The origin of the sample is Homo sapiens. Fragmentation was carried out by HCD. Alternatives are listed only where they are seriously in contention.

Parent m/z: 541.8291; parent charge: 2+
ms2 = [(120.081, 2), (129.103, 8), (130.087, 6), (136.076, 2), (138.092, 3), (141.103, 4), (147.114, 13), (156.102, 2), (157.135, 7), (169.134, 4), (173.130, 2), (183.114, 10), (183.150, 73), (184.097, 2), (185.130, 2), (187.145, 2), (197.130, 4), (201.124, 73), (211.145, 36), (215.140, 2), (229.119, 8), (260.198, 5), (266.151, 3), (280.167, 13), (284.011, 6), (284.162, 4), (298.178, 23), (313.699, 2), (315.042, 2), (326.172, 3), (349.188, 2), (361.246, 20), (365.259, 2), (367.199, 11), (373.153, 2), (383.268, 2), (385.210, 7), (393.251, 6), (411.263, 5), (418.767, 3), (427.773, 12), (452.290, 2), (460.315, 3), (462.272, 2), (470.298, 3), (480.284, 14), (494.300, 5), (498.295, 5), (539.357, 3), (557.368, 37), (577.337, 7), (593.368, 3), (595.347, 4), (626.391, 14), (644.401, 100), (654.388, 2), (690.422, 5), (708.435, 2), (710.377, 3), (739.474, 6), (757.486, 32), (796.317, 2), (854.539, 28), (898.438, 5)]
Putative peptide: DLPLSPVTIK
Confidence: 99%
Source protein: Cadherin-2 (CDH2, P19022)
Location: 640-649
Taxon: Homo sapiens
Observed mass: 1081.644 Da
Annotated peaks:
y1-H2O 129.103
y1-NH3 130.087
y1 147.114
int(PV-CO) 169.134
int(LP-CO) 183.150
int(TI-CO) 187.145
int(PV) 197.130
a2 201.124
int(LP) 211.145
int(TI) 215.140
b2 229.119
y2 260.198
int(SPV-H2O) 266.151
int(SPV) 284.162
a3 298.178
y6-H2O++ 313.699
b3 326.172
y3 361.246
int(SPVT) 385.210
int(LPLS) 411.263
y8-H2O++ 418.767
y8++ 427.773
y4 460.315
int(PLSPV) 494.300
y5-H2O 539.357
y5 557.368
int(PLSPVT) 595.347
y6-H2O 626.391
y6 644.401
y7-H2O 739.474
y7 757.486
y8 854.539